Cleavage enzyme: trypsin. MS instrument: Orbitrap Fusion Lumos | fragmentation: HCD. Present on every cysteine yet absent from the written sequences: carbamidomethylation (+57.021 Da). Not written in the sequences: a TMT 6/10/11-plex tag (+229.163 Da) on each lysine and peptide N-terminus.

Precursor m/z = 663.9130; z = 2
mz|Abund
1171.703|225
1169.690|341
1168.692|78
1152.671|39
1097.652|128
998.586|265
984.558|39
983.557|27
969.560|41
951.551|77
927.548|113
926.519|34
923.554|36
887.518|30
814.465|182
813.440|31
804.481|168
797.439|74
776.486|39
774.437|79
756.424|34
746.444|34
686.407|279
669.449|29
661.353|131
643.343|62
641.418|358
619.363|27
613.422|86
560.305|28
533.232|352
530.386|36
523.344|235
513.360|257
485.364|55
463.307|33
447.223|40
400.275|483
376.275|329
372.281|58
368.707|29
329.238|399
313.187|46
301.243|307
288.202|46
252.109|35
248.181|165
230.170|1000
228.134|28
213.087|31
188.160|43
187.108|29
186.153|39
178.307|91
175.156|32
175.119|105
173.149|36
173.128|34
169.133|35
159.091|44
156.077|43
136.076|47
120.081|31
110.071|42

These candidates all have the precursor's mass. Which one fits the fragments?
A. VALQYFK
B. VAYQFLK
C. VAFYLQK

A, i.e. VALQYFK. Matched b and y ions: 12 for A, 6 for B and 6 for C.

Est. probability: 99%
Annotation:
* 376.275 = y1
* 523.344 = y2
* 686.407 = y3
* 814.465 = y4
* 927.548 = y5
* 998.586 = y6
* 329.238 = b1
* 400.275 = b2
* 513.360 = b3
* 641.418 = b4
* 804.481 = b5
* 951.551 = b6
* 797.439 = y4-NH3
* 301.243 = a1
* 372.281 = a2
* 485.364 = a3
* 613.422 = a4
* 776.486 = a5
* 923.554 = a6
* 313.187 = int(ALQ)
* 120.081 = F immonium
* 136.076 = Y immonium
* 230.170 = tag ion